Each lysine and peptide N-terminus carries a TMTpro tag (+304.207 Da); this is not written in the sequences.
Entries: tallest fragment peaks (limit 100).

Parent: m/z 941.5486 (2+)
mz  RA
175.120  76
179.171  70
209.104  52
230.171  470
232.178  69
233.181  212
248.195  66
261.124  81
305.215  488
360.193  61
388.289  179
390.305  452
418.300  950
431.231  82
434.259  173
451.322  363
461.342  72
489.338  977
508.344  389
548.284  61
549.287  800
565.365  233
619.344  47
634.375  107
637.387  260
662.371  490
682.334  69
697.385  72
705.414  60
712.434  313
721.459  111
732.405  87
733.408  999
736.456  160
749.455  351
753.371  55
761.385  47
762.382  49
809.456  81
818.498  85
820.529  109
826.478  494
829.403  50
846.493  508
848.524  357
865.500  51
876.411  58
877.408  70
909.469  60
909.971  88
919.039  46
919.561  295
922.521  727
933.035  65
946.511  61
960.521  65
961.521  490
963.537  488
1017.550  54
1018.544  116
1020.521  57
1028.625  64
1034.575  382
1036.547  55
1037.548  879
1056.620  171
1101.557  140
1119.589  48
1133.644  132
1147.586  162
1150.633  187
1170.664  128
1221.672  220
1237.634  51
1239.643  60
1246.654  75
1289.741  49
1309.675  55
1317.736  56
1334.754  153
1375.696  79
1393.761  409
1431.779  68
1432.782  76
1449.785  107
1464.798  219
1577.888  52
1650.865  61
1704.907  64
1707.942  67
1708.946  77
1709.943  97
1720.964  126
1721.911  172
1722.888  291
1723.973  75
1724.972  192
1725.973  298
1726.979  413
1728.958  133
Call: IAPYVAHNFNK (prob. 99%)
Modifications: only the fixed ones
Formula: C76[13C]14H138N18[15N]4O21
Precursor mass error: +3.6 ppm
Matched intensity: 41%
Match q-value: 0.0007
Observed mass: 1881.083 Da
Order taken from the database: P3-Y4
What each peak is: [(305.215, "intact tag"), (360.193, "internal PYV"), (390.305, "a1"), (418.300, "b1"), (431.231, "internal APYV"), (451.322, "y1"), (461.342, "a2"), (489.338, "b2"), (565.365, "y2"), (682.334, "internal PYVAHN"), (697.385, "y9^2"), (712.434, "y3"), (721.459, "a4"), (749.455, "b4"), (809.456, "y4-NH3"), (820.529, "a5"), (826.478, "y4"), (848.524, "b5"), (919.561, "b6"), (933.035, "precursor-NH3^2"), (946.511, "y5-NH3"), (963.537, "y5"), (1017.550, "y6-NH3"), (1028.625, "a7"), (1034.575, "y6"), (1056.620, "b7"), (1133.644, "y7"), (1170.664, "b8"), (1289.741, "a9"), (1317.736, "b9"), (1393.761, "y9"), (1431.779, "b10"), (1432.782, "b10 isotope"), (1464.798, "y10")]

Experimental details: The sample derives from Mus musculus. The study examines how protein solubility in mouse cerebellum changes with age, profiling soluble and insoluble (insolubilome) tissue fractions. Samples were pooled in one 18-plex TMT set, and each run is one basic pH reverse phase fraction of that pooled mix. Digest: trypsin. Data were collected with HCD fragmentation on Orbitrap Exploris 480.